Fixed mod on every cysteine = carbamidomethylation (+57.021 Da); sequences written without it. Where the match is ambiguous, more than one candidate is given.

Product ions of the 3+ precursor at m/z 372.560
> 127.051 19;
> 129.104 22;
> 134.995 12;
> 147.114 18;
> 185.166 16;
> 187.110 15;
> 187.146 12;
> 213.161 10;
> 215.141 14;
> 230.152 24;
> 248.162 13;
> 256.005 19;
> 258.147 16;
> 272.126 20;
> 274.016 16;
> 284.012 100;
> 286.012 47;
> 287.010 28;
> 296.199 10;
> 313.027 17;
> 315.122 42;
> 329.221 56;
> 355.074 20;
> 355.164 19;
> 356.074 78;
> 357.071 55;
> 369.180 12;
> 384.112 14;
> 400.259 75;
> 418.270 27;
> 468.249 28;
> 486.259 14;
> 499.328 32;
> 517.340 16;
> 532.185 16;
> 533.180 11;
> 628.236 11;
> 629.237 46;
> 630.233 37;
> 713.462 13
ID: GDVLTIVAVTK
Match probability: 0.90
Other candidates: none found
Monoisotopic mass: 1114.6598 Da
Cleavages seen: 6 of 10
From protein: Tyrosine-protein kinase CSK (CSK, P41240)
Organism: Homo sapiens
Observed mass: 1114.658 Da
Order taken from the database: G1-V3, L4-T5, A8-V9
Fragment assignments: 147.114 y_1; 248.162 y_2; 418.270 y_4; 517.340 y_5; 272.126 b_3; 486.259 b_5; 129.104 y_1-H2O; 230.152 y_2-H2O; 329.221 y_3-H2O; 400.259 y_4-H2O; 499.328 y_5-H2O; 713.462 y_7-H2O; 468.249 b_5-H2O

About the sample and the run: This sample is of Homo sapiens origin. enzyme=trypsin. Fragmentation method: HCD.